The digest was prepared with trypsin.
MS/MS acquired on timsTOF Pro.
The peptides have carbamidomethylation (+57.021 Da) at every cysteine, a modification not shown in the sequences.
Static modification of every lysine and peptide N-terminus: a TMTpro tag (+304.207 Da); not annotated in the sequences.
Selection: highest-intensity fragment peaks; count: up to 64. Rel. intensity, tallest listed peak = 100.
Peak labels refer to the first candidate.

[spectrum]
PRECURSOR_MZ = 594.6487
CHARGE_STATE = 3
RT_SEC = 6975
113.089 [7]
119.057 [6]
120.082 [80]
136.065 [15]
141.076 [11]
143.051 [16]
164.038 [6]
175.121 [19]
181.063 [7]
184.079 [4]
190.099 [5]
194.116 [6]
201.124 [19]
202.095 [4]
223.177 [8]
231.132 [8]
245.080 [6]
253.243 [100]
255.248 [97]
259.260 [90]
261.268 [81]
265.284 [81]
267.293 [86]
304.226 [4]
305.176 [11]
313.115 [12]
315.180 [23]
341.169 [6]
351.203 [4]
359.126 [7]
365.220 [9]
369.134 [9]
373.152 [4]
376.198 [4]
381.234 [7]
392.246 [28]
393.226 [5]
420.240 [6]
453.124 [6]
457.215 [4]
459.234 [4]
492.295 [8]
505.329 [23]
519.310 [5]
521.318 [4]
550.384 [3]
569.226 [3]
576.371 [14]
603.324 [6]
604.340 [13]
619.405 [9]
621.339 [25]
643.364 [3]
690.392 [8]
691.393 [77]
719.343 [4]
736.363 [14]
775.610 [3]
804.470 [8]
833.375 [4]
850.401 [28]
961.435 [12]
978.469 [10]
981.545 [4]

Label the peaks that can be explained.
175.121 -> y1; 393.226 -> y3; 492.295 -> y4; 621.339 -> y5; 736.363 -> y6; 850.401 -> y7; 978.469 -> y8; 392.246 -> b1; 505.329 -> b2; 576.371 -> b3; 691.393 -> b4; 804.470 -> b5; 376.198 -> y3-NH3; 603.324 -> y5-H2O; 719.343 -> y6-NH3; 833.375 -> y7-NH3; 961.435 -> y8-NH3; 120.082 -> immonium F

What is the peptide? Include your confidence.
SLADLQNDEVAFR
Assignment confidence: 99%

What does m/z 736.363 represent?
The annotation at m/z 736.363 is y6, which stands for the last 6 residues (DEVAFR), charge 1+.

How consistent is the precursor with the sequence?
theoretical_mz=594.6499; error=-2.1 ppm.

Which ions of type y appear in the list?
y1, y3, y4, y5, y6, y7 and y8.